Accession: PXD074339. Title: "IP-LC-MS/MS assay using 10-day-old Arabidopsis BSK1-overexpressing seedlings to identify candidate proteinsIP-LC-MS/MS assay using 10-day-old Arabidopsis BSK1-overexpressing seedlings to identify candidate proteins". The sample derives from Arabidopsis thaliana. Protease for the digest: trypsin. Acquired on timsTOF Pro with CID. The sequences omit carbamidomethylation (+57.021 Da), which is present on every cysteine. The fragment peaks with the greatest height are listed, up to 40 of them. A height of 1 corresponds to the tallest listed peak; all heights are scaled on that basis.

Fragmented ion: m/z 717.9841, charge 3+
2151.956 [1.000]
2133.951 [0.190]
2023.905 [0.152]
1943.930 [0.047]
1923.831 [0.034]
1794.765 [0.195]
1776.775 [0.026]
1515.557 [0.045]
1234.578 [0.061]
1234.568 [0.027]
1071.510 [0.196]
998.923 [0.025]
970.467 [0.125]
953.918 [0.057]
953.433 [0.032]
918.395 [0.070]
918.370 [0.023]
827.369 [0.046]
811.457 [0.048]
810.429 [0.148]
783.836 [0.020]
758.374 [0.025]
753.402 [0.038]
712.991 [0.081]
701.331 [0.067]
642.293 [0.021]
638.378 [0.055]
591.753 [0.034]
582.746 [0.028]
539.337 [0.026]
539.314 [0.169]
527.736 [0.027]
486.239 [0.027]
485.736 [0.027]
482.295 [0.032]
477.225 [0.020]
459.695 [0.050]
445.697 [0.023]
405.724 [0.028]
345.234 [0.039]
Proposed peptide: GATKGGNDGCYTCGDVGHVAR
Match confidence: very strong, 99%
Monoisotopic mass: 2150.9222 Da | Error: +3.8 ppm | From protein: Cold shock protein 1 (CSP1, O65639) | Position in protein: 157-177 | Precursor neutral mass: 2150.930 Da | Order not fixed by the main ion series: G1-A2, T3-K4, G5-N7, G9-C10, A20-R21
Matched peaks:
2151.956 [1.000] [precursor+]
2133.951 [0.190] [?]
2023.905 [0.152] [y19+]
1943.930 [0.047] [?]
1923.831 [0.034] [?]
1794.765 [0.195] [y17+]
1776.775 [0.026] [?]
1515.557 [0.045] [?]
1234.578 [0.061] [?]
1234.568 [0.027] [y11+]
1071.510 [0.196] [y10+]
998.923 [0.025] [?]
970.467 [0.125] [y9+]
953.918 [0.057] [b19++]
953.433 [0.032] [y9-NH3+]
918.395 [0.070] [?]
918.370 [0.023] [b10+]
827.369 [0.046] [?]
811.457 [0.048] [?]
810.429 [0.148] [y8+]
783.836 [0.020] [y14++]
758.374 [0.025] [?]
753.402 [0.038] [y7+]
712.991 [0.081] [?]
701.331 [0.067] [b8+]
642.293 [0.021] [?]
638.378 [0.055] [y6+]
591.753 [0.034] [b12++]
582.746 [0.028] [b12-H2O++]
539.337 [0.026] [?]
539.314 [0.169] [y5+]
527.736 [0.027] [y10-NH3++]
486.239 [0.027] [y9++ M+1]
485.736 [0.027] [y9++]
482.295 [0.032] [y4+]
477.225 [0.020] [y9-NH3++]
459.695 [0.050] [b10++]
445.697 [0.023] [?]
405.724 [0.028] [y8++]
345.234 [0.039] [y3+]